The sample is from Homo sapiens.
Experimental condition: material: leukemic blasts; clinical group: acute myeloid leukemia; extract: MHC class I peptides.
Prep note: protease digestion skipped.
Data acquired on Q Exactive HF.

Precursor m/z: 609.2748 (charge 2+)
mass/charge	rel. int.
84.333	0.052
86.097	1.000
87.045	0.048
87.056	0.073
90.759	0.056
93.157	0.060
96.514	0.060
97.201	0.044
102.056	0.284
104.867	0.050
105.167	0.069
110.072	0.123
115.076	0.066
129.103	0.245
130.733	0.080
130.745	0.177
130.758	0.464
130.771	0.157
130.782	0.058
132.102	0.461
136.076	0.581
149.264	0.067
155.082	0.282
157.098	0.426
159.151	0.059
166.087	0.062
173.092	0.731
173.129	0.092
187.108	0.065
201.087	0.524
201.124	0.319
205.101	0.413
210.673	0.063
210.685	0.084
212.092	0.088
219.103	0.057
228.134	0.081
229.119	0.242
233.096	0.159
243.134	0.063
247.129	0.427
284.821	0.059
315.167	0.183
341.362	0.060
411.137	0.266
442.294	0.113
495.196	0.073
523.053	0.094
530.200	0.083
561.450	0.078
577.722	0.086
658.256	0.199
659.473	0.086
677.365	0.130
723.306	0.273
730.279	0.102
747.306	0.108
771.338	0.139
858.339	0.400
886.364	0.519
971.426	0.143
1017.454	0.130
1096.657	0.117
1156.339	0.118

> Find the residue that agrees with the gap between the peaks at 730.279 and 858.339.
Subtraction gives 128.060, which matches the residue mass of glutamine (Q) (128.059).

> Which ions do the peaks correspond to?
y1 132.102, y2 247.129, b2 201.087, b7 730.279, b8 858.339, b9 971.426, y2-H2O 229.119, a2 173.092, immonium L/I 86.097, immonium E 102.056, immonium H 110.072, immonium Y 136.076

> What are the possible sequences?
1. AEYGGHDQIDL - firm

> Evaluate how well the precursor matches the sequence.
theoretical_mz=609.2753; error=-0.8 ppm.

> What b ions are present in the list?
b2, b7, b8 and b9.

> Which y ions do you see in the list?
y1 and y2.